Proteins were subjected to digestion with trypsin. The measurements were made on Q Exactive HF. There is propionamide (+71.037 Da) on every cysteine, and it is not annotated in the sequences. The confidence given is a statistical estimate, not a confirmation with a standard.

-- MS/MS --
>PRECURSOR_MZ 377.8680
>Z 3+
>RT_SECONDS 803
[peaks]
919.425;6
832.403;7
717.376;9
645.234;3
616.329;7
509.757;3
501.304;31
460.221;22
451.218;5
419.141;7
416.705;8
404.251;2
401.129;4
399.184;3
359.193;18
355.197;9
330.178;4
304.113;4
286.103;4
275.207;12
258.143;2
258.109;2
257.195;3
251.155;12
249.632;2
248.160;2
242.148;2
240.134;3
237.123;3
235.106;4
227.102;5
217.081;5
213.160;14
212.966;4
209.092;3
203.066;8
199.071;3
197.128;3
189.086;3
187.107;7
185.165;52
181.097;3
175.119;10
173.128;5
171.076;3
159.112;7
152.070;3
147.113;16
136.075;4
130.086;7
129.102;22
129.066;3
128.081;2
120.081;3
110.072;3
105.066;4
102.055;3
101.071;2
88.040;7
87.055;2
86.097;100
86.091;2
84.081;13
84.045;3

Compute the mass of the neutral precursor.
M = (m/z − 1.00728) × 3 = 1130.582 Da.

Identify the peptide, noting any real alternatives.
{"IVSN(deam)TDPEKK": "99%"}

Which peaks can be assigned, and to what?
84.045 (immonium E-18), 84.081 (immonium K-17), 86.097 (immonium L/I), 88.040 (immonium D), 102.055 (immonium E), 129.102 (y1-18), 130.086 (y1-17), 147.113 (y1), 159.112 (int(VS-28)), 185.165 (a2), 187.107 (int(VS)), 189.086 (int(N(deam)T-28)), 199.071 (int(N(deam)T-18)), 203.066 (int(SN(deam))), 209.092 (int(PE-18)), 213.160 (b2), 217.081 (int(N(deam)T)), 227.102 (int(PE)), 240.134 (int(EK-18)), 242.148 (y4-18^2), 251.155 (y4^2), 257.195 (y2-18), 258.143 (int(EK)), 275.207 (y2), 286.103 (int(SN(deam)T-18)), 304.113 (int(SN(deam)T)), 355.197 (int(PEK)), 359.193 (y6^2), 404.251 (y3), 416.705 (y7^2), 419.141 (int(SN(deam)TD)), 451.218 (y8-18^2), 460.221 (y8^2), 501.304 (y4), 509.757 (y9^2), 616.329 (y5), 717.376 (y6), 832.403 (y7)

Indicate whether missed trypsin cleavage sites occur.
1 found, after K9.